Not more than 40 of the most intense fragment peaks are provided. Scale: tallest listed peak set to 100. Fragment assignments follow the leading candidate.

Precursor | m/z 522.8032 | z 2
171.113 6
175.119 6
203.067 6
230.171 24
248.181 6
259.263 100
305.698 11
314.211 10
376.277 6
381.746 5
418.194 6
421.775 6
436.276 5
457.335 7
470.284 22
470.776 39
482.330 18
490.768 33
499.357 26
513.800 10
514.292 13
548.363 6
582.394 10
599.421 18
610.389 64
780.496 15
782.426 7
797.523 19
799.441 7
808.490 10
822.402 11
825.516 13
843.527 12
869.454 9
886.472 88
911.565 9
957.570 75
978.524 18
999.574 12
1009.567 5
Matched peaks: y4 = 418.194, b2 = 499.357, b5 = 825.516, b6(2+) = 470.284, y2-NH3 = 203.067, b2-NH3 = 482.330, b3-NH3 = 610.389, b5-NH3 = 808.490, a3 = 599.421, a5 = 797.523, parent-H2O(2+) = 513.800, parent-NH3(2+) = 514.292, cleaved tag = 230.171
Plausible peptides: {"(+229.16)-LRQPTNS": 0.99}
Source protein: Stage V sporulation protein AF (spoVAF, P31845); Residues: 487-493; Organism: Bacillus subtilis; Measured neutral mass: 1043.592 Da; Residues the ladder does not order: L1-R2, P4-T5

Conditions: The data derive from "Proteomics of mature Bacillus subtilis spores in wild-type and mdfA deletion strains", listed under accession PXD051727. The sample derives from Bacillus subtilis PY79. Sample details: strain: PY79; material: mature spores; extract: high pH reversed-phase peptide fraction; fraction: 4. Proteins were subjected to digestion with trypsin. What were the spectra measured on? Orbitrap Fusion.